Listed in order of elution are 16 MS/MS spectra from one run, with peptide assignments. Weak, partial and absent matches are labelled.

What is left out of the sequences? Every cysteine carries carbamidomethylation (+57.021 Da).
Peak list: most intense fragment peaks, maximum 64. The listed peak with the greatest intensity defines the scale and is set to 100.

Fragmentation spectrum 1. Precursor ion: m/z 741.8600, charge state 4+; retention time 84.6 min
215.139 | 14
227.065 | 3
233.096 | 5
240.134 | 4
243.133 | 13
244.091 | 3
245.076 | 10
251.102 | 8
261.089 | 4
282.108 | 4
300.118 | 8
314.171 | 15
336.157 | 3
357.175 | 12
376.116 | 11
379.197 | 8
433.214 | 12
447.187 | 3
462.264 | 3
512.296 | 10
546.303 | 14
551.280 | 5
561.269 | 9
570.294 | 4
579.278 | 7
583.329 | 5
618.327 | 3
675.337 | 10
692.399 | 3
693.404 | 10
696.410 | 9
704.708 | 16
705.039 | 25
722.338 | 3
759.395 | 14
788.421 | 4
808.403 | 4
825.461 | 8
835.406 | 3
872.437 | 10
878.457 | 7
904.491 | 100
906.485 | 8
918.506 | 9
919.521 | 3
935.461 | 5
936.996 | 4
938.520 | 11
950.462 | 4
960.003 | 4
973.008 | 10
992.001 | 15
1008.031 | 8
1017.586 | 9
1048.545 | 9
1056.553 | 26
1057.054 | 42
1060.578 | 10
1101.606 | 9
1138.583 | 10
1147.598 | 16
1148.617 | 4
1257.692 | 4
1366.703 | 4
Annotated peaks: 1057.054: y18(2+), 705.039: y18(3+), 314.171: b3, 759.395: y19(3+), 376.116: internal-MED, 512.296: y4, 973.008: y16(2+), 872.437: y14-NH3(2+), 1138.583: y19(2+), 1101.606: y9, 1048.545: y18-NH3(2+), 696.410: y6, 825.461: y7, 583.329: y5, 1366.703: y11, 808.403: y13-NH3(2+), 240.134: internal-PAA, 447.187: internal-DYPA
Best match: LAEMEDYPAALQHQ(+0.98)HQYLELAHSLR
P(correct): 0.35
Other candidates: LAEMEDYPAALQ(+0.98)HQHQYLELAHSLR (confidence 0.35); LAEMEDYPAALQHQHQ(+0.98)YLELAHSLR (confidence 0.20)
Precursor neutral mass: 2963.411 Da
Probably co-isolated: TAYSGVPMTILSSR, charge 2, m/z 741.88; its peaks: 336.157: b3, 462.264: y4, 579.278: b6, 904.491: y8, 1060.578: y10

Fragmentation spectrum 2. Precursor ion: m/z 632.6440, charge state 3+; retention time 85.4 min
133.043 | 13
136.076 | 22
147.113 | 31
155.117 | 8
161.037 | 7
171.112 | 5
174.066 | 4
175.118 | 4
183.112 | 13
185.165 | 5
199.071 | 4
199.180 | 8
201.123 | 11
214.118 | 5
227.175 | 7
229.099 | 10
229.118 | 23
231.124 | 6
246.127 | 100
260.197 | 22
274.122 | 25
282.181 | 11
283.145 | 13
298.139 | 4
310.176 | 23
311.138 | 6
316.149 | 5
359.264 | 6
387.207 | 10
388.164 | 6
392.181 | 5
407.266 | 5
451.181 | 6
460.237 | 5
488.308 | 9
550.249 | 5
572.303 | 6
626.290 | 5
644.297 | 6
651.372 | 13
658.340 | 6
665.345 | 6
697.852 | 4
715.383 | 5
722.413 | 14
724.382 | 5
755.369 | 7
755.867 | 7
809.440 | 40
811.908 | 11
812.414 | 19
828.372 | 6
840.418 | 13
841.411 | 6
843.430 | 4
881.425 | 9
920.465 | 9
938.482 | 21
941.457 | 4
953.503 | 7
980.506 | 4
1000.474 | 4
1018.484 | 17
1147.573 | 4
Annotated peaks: 246.127: a2, 147.113: y1, 274.122: b2, 260.197: y2, 812.414: y13(2+)+i, 1018.484: y8, 133.043: a1, 811.908: y13(2+), 387.207: b3, 881.425: y7, 755.867: y12(2+)+i, 755.369: y12(2+), 665.345: y5, 407.266: y3, 697.852: y11(2+), 1000.474: y8-H2O
Best match: CLLDTFKHTDEEFLK
P(correct): 0.99
Chemical formula: C85H130N20O27S; Monoisotopic mass: 1894.9135 Da; Precursor neutral mass: 1894.910 Da

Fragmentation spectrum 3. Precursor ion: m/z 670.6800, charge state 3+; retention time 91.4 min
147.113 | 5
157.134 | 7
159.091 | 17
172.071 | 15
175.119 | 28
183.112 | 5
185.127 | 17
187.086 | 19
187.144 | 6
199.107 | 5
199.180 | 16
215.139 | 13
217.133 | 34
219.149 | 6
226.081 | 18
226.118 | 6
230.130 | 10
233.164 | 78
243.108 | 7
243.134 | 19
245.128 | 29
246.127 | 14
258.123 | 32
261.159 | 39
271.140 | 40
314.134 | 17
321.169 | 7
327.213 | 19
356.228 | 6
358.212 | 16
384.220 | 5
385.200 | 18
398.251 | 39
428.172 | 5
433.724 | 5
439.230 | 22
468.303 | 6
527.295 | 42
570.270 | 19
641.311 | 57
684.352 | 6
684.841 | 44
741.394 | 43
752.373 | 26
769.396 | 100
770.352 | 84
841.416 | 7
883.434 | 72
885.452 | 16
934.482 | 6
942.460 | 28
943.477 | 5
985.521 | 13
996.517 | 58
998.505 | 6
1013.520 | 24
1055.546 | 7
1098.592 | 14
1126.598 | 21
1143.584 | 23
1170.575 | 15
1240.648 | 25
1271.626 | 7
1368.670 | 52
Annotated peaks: 769.396: b7, 770.352: y6, 233.164: internal-FL-CO, 883.434: y7, 996.517: y8, 641.311: y5, 741.394: a7, 527.295: b5, 398.251: b4, 261.159: internal-FL, 217.133: internal-PF-CO, 245.128: internal-PF, 175.119: y1, 752.373: b7-NH3, 1240.648: y10, 1013.520: b9, 1143.584: y9, 439.230: y3, 1126.598: b10, 327.213: b3, 570.270: y4, 243.134: internal-IE, 385.200: b7(2+), 358.212: internal-PFL, 215.139: internal-IE-CO, 985.521: a9, 243.108: internal-NQ, 321.169: b6(2+), 226.118: internal-QP, 433.724: b8(2+)
Best match: RAVAENQPFLIEAMTYR selected as M+1
P(correct): 0.90
Chemical formula: C89H141N25O26S; Monoisotopic mass: 2008.0200 Da; Precursor neutral mass: 2009.018 Da (M+1 peak)

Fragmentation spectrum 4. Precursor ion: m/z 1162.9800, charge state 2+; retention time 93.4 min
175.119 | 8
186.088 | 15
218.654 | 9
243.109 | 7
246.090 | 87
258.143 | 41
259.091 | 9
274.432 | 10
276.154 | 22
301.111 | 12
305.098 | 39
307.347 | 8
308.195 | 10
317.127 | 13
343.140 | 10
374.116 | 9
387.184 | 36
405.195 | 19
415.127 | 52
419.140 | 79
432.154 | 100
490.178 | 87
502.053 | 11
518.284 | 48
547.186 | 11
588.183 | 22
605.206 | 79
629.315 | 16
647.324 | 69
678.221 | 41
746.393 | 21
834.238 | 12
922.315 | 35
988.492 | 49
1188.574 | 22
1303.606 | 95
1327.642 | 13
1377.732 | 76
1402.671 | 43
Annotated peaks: 432.154: internal-MNAD, 1303.606: y11, 647.324: y5, 988.492: y8, 518.284: y4, 1402.671: y12, 258.143: y2-H2O, 387.184: y3-H2O, 276.154: y2, 1188.574: y10, 588.183: b5-H2O, 746.393: y6, 405.195: y3, 629.315: y5-H2O, 317.127: internal-MNA
Best match: (+43.01)-MMNADMDAVDAENQVELEEK
P(correct): 0.90
Chemical formula: C92H149N25O39S3; Monoisotopic mass: 2323.9607 Da; Precursor neutral mass: 2323.945 Da

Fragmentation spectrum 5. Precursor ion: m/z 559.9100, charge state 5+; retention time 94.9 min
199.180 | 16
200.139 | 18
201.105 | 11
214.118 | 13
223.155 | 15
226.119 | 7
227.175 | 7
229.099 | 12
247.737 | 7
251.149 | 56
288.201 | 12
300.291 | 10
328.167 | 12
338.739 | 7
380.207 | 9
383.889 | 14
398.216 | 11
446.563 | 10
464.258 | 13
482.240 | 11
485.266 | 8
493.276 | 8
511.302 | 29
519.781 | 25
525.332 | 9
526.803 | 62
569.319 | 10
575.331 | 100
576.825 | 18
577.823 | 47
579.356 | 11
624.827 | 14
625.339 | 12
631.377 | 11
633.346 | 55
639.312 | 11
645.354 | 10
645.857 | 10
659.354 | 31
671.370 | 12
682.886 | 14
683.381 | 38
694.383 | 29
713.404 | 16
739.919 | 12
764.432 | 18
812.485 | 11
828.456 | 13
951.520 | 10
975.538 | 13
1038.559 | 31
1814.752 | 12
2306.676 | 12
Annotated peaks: 251.149: b2, 633.346: y10(2+), 577.823: b10(2+), 1038.559: y8, 659.354: b11(2+), 511.302: b4, 694.383: y5, 519.781: y8(2+), 200.139: y3-NH3(2+), 223.155: a2, 682.886: y11(2+), 624.827: y10-NH3(2+), 975.538: y16-H2O(2+), 214.118: internal-VN, 229.099: internal-PM, 328.167: internal-PMV, 201.105: internal-PM-CO, 579.356: y4, 398.216: b3, 951.520: y7, 569.319: b10-NH3(2+), 380.207: b3-H2O, 493.276: y12(3+)
Best match: HLFLTSKPMVYLVNLSEKDYIRK selected as M+1
P(correct): 0.50
Other candidates: HLFLTSKPMVYLVN(+0.98)LSEKDYIRK (confidence 0.40)
Precursor neutral mass: 2794.514 Da (M+1 peak)

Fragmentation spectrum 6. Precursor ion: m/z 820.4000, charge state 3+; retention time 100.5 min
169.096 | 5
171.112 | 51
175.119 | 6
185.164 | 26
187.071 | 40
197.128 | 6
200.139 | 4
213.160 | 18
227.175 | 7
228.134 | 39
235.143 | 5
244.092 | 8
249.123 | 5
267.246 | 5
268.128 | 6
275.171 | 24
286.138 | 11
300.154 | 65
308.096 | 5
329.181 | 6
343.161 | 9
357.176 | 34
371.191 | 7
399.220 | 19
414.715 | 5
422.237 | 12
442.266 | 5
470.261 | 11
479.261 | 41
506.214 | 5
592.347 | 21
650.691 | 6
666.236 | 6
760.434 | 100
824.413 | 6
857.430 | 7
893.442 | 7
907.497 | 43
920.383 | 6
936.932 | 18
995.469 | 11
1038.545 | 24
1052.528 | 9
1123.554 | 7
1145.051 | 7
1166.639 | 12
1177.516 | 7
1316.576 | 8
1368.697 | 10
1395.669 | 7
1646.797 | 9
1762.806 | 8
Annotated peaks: 760.434: y8, 300.154: internal-GEI, 171.112: b2, 907.497: y9, 479.261: y5, 187.071: internal-GE, 228.134: b3, 357.176: b4, 185.164: internal-IV-CO, 1038.545: y10, 275.171: y3, 592.347: y6, 399.220: internal-VGEI, 936.932: y17-H2O(2+), 213.160: internal-IV, 1166.639: y11, 422.237: y4, 470.261: b5, 286.138: internal-VGE, 995.469: y18(2+), 1368.697: y13, 1646.797: y15, 1145.051: y21(2+), 329.181: a4, 268.128: internal-VGE-H2O, 442.266: a5, 169.096: internal-PA, 200.139: a3
Best match: AVGEIVQ(+0.98)DYDSDKMFPALGFGAK
P(correct): 0.95
Other candidates: AVGEIVQDYDSDKMFPALGFGAK selected as M+1 (confidence 0.05)
Chemical formula: C111H167N25O36S; Monoisotopic mass: 2458.1726 Da; Precursor neutral mass: 2458.178 Da

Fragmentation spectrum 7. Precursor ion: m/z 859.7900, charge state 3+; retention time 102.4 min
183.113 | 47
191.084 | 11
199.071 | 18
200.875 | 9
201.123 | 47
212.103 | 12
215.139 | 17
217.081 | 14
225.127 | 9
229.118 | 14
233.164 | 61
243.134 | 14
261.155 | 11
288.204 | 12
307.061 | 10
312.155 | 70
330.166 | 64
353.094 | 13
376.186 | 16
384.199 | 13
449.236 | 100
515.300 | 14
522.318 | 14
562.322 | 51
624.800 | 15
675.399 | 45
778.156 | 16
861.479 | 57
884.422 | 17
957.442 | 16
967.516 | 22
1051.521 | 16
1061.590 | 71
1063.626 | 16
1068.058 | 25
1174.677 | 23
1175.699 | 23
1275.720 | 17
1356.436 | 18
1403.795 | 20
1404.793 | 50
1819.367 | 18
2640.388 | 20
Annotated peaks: 449.236: y3, 1061.590: y8, 312.155: b3-H2O, 330.166: b3, 861.479: y6, 562.322: y4, 183.113: b2-H2O, 201.123: b2, 675.399: y5, 1068.058: y18(2+), 1174.677: y9, 967.516: y16(2+), 1403.795: y11, 199.071: internal-SE-H2O, 215.139: internal-TL, 1275.720: y10, 217.081: internal-SE, 243.134: internal-EL
Best match: LSELSNSQ(+0.98)QSVQTLSLWLIHHR
P(correct): 0.35
Other candidates: LSELSNSQQ(+0.98)SVQTLSLWLIHHR (confidence 0.30); LSELSNSQQSVQ(+0.98)TLSLWLIHHR (confidence 0.20)
Precursor neutral mass: 2576.348 Da

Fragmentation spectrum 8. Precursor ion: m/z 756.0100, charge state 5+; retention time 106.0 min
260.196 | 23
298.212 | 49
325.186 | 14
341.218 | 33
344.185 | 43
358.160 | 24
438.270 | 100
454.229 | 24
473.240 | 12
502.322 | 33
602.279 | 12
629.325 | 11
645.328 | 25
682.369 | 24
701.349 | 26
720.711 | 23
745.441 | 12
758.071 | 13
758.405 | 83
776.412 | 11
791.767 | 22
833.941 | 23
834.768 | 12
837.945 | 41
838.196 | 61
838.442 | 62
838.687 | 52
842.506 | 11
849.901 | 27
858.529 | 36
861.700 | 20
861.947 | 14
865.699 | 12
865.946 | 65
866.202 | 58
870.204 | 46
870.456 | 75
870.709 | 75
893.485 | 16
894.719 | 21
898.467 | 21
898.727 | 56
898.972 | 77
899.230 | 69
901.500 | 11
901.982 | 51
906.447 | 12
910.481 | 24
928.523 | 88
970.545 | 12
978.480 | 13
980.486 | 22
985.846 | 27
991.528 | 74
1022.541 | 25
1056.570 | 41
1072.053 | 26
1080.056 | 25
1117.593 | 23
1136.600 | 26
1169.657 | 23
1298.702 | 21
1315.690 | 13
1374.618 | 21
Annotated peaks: 758.405: y19(3+)+i, 991.528: y25(3+), 298.212: b3, 858.529: y7, 502.322: y4, 1136.600: y19(2+), 1080.056: y18(2+), 1022.541: y17(2+), 260.196: y2, 758.071: y19(3+), 745.441: y6
Best match: ALIEFTKPFVEEVIDNKENSLENEKLKDELLK selected as M+1
P(correct): 0.85
Chemical formula: C170H276N40O56; Monoisotopic mass: 3773.9979 Da; Precursor neutral mass: 3775.014 Da (M+1 peak)

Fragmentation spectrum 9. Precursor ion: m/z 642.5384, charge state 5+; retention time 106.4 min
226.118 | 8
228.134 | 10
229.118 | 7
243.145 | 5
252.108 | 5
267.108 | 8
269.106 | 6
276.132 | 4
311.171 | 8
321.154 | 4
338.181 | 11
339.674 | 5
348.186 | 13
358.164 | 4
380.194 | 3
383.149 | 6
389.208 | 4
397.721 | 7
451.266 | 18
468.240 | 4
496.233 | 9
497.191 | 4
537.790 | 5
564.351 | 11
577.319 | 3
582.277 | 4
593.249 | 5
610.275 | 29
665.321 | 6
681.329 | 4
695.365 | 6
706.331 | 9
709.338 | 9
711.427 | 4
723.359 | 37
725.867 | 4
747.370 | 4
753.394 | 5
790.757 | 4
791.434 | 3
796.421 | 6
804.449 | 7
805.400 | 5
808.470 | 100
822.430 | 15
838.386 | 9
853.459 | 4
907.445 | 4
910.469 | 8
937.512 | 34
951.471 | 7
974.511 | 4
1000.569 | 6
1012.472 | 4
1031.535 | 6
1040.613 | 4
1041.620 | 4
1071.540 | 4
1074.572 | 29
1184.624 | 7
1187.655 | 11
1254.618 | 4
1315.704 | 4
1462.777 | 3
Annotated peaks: 808.470: y6, 723.359: b6, 937.512: y7, 1074.572: y8, 610.275: b5, 451.266: y3, 822.430: b7, 338.181: y2, 1187.655: y9, 564.351: y4, 228.134: b2, 496.233: b4, 706.331: b6-NH3, 311.171: internal-PVN, 910.469: y14(2+), 267.108: internal-HE, 951.471: b8, 229.118: internal-VE, 796.421: y12(2+), 695.365: b12(2+), 269.106: internal-MH, 383.149: internal-NMH, 1031.535: y16(2+), 537.790: y8(2+), 593.249: b5-NH3, 252.108: internal-HN, 805.400: b7-NH3, 243.145: internal-NK, 753.394: y18(3+), 276.132: internal-FQ, 582.277: a5, 974.511: y15(2+), 468.240: a4, 497.191: internal-NMHN, 321.154: y2-NH3, 1315.704: y10, 1462.777: y11, 791.434: y6-NH3, 380.194: internal-LHE
Best match: LNMHNLVEPVNKDLEFQLHEPFLLYR
P(correct): 0.99
Chemical formula: C148H226N38O40S; Monoisotopic mass: 3207.6539 Da; Precursor neutral mass: 3207.656 Da

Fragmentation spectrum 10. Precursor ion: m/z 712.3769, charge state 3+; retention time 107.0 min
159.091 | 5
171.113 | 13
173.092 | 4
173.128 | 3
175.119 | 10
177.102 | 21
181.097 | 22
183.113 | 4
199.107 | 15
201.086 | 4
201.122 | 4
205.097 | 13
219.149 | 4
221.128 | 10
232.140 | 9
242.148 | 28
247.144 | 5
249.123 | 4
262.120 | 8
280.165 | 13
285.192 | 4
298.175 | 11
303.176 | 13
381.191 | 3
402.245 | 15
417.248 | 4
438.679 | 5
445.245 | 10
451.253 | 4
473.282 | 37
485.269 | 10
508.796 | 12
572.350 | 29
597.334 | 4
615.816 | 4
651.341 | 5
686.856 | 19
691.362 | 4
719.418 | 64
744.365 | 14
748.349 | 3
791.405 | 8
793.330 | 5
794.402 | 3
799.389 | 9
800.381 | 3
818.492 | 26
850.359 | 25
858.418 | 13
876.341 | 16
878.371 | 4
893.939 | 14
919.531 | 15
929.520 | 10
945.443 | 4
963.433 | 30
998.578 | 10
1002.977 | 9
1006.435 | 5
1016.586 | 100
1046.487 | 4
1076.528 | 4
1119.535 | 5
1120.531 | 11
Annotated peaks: 1016.586: y10, 719.418: y7, 473.282: y5, 572.350: y6, 242.148: internal-AVA, 818.492: y8, 181.097: internal-PT-H2O, 199.107: internal-PT, 402.245: y4, 919.531: y9, 280.165: internal-PTV-H2O, 171.113: internal-GI, 303.176: y3, 508.796: y10(2+), 298.175: internal-PTV, 485.269: b4, 998.578: y10-H2O, 175.119: y1, 445.245: internal-PTVF, 232.140: y2, 247.144: internal-VF, 1119.535: b10, 1006.435: b9, 183.113: internal-TV-H2O, 219.149: internal-VF-CO, 201.122: internal-TV, 417.248: internal-VFVA, 201.086: internal-AE, 285.192: b2, 173.092: internal-AE-CO, 173.128: internal-TV-CO
Best match: (+43.01)-IKAEYEGDGIPTVFVAVAGR
P(correct): 0.99
Chemical formula: C96H151N25O30; Monoisotopic mass: 2134.1059 Da; Precursor neutral mass: 2134.109 Da

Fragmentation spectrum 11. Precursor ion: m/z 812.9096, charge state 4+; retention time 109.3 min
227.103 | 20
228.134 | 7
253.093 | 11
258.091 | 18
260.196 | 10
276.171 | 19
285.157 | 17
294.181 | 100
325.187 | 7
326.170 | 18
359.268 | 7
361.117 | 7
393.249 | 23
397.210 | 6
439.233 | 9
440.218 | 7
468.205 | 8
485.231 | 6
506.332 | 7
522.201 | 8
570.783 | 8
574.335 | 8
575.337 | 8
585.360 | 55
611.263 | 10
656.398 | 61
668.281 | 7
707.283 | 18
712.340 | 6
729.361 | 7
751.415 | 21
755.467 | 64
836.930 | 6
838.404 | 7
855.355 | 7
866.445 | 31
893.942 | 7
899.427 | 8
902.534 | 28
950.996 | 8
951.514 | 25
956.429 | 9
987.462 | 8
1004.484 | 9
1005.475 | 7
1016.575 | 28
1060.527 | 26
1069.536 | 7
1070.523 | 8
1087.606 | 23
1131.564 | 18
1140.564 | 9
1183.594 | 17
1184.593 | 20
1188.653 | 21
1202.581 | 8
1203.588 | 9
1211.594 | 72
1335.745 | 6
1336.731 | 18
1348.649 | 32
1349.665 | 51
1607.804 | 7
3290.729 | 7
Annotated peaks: 294.181: y2, 1211.594: b10, 1349.665: y13, 1348.649: b11, 866.445: y8, 1060.527: y10, 393.249: y3, 751.415: y7, 1184.593: y12-H2O, 276.171: y2-H2O, 1131.564: y11, 1183.594: b21-NH3(2+), 253.093: b2, 1203.588: y12+i, 1140.564: b9, 956.429: b7, 570.783: b9(2+), 1202.581: y12, 950.996: y18(2+), 325.187: internal-PNL, 893.942: b15(2+), 506.332: y4, 1069.536: b8, 361.117: internal-DGGM, 228.134: internal-NL, 836.930: b14(2+)
Best match: DHDRFWVLAAHPNLNLFAAGHDGGMIVFK
P(correct): 0.99
Chemical formula: C150H218N42O38S; Monoisotopic mass: 3247.6138 Da; Precursor neutral mass: 3247.609 Da

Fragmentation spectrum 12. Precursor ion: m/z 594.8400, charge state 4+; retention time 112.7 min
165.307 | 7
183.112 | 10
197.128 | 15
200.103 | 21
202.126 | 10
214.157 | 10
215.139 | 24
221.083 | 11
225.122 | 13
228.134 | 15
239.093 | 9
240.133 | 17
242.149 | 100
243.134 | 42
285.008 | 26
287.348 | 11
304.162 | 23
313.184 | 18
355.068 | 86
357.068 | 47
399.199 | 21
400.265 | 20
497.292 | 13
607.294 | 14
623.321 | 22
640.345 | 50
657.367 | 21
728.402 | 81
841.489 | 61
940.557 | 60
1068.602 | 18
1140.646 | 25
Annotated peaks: 242.149: b2, 728.402: y6, 841.489: y7, 940.557: y8, 640.345: b6, 243.134: internal-LE, 215.139: internal-LE-CO, 623.321: b6-NH3, 399.199: internal-LNGN, 657.367: y5, 200.103: internal-AQ, 400.265: y3, 1068.602: y9, 313.184: internal-LAQ, 228.134: internal-LN, 225.122: b2-NH3, 214.157: a2
Best match: LQLNGNLQLELAQVLAQERPK selected as M+1
P(correct): 0.85
Chemical formula: C104H179N31O32; Monoisotopic mass: 2374.3332 Da; Precursor neutral mass: 2375.331 Da (M+1 peak)

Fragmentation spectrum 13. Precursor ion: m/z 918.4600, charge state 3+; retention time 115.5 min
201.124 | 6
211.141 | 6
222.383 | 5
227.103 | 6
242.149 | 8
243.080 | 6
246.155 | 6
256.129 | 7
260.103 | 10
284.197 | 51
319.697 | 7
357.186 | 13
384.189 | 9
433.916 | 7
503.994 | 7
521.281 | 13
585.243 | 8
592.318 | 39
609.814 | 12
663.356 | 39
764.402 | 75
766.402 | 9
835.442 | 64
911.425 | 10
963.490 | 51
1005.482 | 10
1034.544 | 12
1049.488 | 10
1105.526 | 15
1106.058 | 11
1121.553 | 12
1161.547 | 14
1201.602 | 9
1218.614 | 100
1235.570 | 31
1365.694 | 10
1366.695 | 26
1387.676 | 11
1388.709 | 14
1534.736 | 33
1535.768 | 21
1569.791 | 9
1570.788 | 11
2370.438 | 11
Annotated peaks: 1218.614: y12, 764.402: y7, 835.442: y8, 284.197: b3, 963.490: y9, 592.318: y5, 663.356: y6, 1534.736: b13, 1366.695: y13+i, 1105.526: y20(2+), 521.281: y4, 357.186: y3-NH3, 1121.553: y11, 609.814: y12(2+), 1034.544: y10, 1570.788: y15+i, 1387.676: b12, 260.103: internal-MQ, 911.425: y17(2+), 1365.694: y13, 1569.791: y15, 384.189: internal-PSAQ, 1201.602: y12-NH3, 242.149: internal-QL, 256.129: internal-PSA, 246.155: y2
Best match: ALVMQLFQDHGFFPSAQATAAFQAR selected as M+1
P(correct): 0.90
Chemical formula: C126H186N34O34S; Monoisotopic mass: 2751.3591 Da; Precursor neutral mass: 2752.358 Da (M+1 peak)

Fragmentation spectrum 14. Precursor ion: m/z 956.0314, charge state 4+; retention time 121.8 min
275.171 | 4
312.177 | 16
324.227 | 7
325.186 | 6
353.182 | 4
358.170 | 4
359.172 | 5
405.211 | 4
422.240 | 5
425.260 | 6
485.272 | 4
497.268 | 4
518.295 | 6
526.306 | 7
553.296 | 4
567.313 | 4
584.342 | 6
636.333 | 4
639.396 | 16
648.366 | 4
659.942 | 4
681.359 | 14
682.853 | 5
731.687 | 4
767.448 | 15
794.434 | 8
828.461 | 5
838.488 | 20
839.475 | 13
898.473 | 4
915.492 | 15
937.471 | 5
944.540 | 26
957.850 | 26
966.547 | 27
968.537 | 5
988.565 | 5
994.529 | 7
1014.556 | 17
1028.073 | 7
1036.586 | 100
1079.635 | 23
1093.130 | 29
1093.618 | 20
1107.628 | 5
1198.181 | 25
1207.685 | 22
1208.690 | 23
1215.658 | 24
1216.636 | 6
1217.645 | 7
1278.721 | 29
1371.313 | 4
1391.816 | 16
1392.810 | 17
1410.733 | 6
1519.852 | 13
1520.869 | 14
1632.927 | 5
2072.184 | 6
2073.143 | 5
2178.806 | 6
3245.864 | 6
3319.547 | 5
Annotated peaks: 1036.586: y19(2+), 1278.721: y11, 1093.130: y20(2+), 966.547: y8, 944.540: y17(2+), 1198.181: y22(2+), 1215.658: b11, 1079.635: y9, 1208.690: y10+i, 1207.685: y10, 838.488: y7, 1392.810: y12+i, 1014.556: b9, 312.177: y2, 639.396: y5, 1391.816: y12, 767.448: y6, 915.492: b8, 1519.852: y13, 526.306: y4, 324.227: internal-PLL, 1028.073: y19-NH3(2+), 325.186: internal-NPL, 584.342: b5, 425.260: y3, 2072.184: y19, 359.172: internal-NPF, 828.461: b7, 1632.927: y14, 422.240: internal-PNPL, 898.473: b8-NH3, 353.182: internal-PSPA, 553.296: internal-PSPASL, 567.313: b5-NH3, 358.170: internal-DKN, 497.268: internal-PASLQ
Best match: LLDKNPFSVSNPNPLLPSPASLQLAQLQAQLTLHR
P(correct): 0.99
Chemical formula: C172H282N48O50; Monoisotopic mass: 3820.0999 Da; Precursor neutral mass: 3820.096 Da

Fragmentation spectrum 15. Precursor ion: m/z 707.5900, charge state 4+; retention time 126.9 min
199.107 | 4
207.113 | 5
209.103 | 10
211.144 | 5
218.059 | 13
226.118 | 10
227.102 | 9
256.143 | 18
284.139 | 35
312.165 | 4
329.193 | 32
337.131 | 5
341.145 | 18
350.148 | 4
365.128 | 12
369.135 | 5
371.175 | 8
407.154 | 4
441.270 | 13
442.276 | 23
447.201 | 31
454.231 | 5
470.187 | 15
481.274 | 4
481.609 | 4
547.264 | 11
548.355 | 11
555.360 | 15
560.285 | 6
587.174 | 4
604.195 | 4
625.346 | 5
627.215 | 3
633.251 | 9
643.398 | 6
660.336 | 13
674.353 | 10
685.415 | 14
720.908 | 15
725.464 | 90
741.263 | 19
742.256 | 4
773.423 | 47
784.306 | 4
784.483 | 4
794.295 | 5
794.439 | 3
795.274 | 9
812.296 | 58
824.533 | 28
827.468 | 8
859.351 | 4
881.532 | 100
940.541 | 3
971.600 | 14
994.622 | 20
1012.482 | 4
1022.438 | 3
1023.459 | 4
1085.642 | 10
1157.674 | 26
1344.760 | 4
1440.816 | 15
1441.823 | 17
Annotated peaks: 881.532: y7, 812.296: b7, 447.201: internal-PWY, 1157.674: y9, 994.622: y8, 741.263: b6, 341.145: a3, 1441.823: y11+i, 1440.816: y11, 720.908: y11(2+), 685.415: y5, 441.270: y7(2+), 365.128: internal-CGF, 548.355: y4, 209.103: b2, 795.274: b7-NH3, 371.175: internal-PLC, 560.285: internal-PWYL, 369.135: b3, 794.295: b7-H2O, 784.483: y6, 784.306: a7, 627.215: b5, 1022.438: b9, 794.439: y12(2+)
Best match: AHCEENAPLCGFPWYLPVHFLIR selected as M+1
P(correct): 0.90
Chemical formula: C132H188N34O32S2; Monoisotopic mass: 2825.3570 Da; Precursor neutral mass: 2826.331 Da (M+1 peak)

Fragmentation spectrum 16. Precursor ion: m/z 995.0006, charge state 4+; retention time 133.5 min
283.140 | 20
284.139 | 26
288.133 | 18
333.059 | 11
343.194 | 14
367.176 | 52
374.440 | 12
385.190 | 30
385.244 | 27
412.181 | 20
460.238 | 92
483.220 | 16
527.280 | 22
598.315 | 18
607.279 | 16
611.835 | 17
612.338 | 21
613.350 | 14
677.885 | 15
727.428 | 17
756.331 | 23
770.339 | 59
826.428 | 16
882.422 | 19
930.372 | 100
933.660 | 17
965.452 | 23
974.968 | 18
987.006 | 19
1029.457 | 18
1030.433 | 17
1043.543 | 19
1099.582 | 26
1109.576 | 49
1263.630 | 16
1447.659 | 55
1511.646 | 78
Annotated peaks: 930.372: y7, 460.238: y4, 1511.646: y13, 770.339: y6, 1447.659: y13-CH4SO, 367.176: internal-PWT-H2O, 1109.576: b12-H2O, 385.190: internal-PWT, 385.244: b4, 284.139: internal-PW, 756.331: y13(2+), 412.181: internal-PANE, 283.140: internal-PAN, 1029.457: y8, 288.133: internal-WT, 826.428: b9-H2O, 607.279: y5, 483.220: internal-PANEA, 613.350: b6
Best match: LASLIDGSSPVSILVWTTQPWTIPANEAVCYM(+15.99)PESK
P(correct): 0.60
Precursor neutral mass: 3975.973 Da

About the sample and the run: The sample originates from Homo sapiens. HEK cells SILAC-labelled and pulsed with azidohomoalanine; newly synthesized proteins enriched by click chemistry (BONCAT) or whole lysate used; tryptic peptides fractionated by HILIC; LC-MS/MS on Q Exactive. Sample details: material: cultured cells; fraction: HILIC fraction 10. Peptides were produced with trypsin as the protease. Peptides were fragmented with HCD.